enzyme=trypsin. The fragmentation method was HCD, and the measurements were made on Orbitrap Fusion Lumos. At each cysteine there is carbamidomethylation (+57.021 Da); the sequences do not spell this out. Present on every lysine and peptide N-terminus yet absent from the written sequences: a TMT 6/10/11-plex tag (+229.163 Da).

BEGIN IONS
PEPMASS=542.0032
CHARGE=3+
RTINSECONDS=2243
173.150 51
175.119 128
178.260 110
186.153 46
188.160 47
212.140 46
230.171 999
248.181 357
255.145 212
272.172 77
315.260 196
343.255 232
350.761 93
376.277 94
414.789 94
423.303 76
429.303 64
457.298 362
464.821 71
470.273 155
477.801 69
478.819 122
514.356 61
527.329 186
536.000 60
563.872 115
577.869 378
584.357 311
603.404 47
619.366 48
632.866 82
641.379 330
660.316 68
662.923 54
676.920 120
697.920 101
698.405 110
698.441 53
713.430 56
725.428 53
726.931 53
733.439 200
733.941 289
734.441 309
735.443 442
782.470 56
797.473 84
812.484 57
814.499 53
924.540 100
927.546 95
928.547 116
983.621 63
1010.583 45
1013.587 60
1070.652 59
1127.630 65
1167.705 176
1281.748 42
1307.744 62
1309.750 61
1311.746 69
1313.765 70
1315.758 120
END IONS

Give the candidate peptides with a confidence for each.
INPSGVKPTPR - almost certain, 99%

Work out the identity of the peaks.
175.119 = y1, 272.172 = y2, 470.273 = y4, 983.621 = y7, 1070.652 = y8, 1167.705 = y9, 584.357 = y9++, 1281.748 = y10, 343.255 = b1, 457.298 = b2, 641.379 = b4, 698.405 = b5, 797.473 = b6, 577.869 = b7++, 676.920 = b9++, 255.145 = y2-NH3, 632.866 = y10-NH3++, 315.260 = a1, 429.303 = a2, 536.000 = prec-H2O+++, 514.356 = internal-GVK, 698.441 = internal-PSGVK, 230.171 = cleaved tag

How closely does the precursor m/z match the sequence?
Since the calculated m/z is 542.0031, the error works out to +0.2 ppm.